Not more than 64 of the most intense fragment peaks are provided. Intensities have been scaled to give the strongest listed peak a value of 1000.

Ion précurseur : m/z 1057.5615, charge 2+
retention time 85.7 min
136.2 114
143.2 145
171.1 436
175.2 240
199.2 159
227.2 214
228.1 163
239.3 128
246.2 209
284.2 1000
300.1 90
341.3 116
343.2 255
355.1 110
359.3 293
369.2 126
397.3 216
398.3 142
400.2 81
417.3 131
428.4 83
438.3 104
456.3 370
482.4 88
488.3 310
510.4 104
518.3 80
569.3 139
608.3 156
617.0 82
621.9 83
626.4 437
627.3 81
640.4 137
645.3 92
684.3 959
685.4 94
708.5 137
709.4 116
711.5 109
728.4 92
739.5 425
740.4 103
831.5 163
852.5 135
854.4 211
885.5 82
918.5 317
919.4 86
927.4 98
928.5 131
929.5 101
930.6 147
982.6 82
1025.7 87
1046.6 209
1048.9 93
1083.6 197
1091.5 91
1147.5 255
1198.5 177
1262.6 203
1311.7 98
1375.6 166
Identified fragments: 175.2 y1 +R, 246.2 y2 +A, 359.3 y3 +L, 488.3 y4 +E, 684.3 y6 +PV, 831.5 y7 +M(ox), 918.5 y8 +S, 1046.6 y9 +Q, 1147.5 y10 +T, 1262.6 y11 +D, 171.1 b2 +AV, 284.2 b3 +L, 397.3 b4 +L, 626.4 b7 +GGD, 739.5 b8 +I, 852.5 b9 +L, 341.3 y3-H2O, 608.3 b7-H2O, 143.2 a2, 369.2 a4, 711.5 a8, 627.3 b7 13C, 685.4 y6 13C, 740.4 b8 13C, 919.4 y8 13C
Proposed sequence: AVLLGGDILDTQSM(ox)PVELAR
Confidence: very high
Modified residues: oxidation on M14 | Molecular formula: C91H156N24O31S | Error: -0.2 ppm | Explained intensity: 57% | Bonds covered: 15 of 19 | Neutral mass: 2113.108 Da | Order not shown by the fragments: A1-V2, G5-D7, P15-V16

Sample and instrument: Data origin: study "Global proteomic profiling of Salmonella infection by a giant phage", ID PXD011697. Experimental condition: organism: Salmonella enterica serovar Typhimurium; material: cells; medium: M9CA medium with glucose. The peptides result from digestion with trypsin. Acquisition instrument: Orbitrap Fusion Lumos. MS2 resolution: low (0.5 m/z tolerance).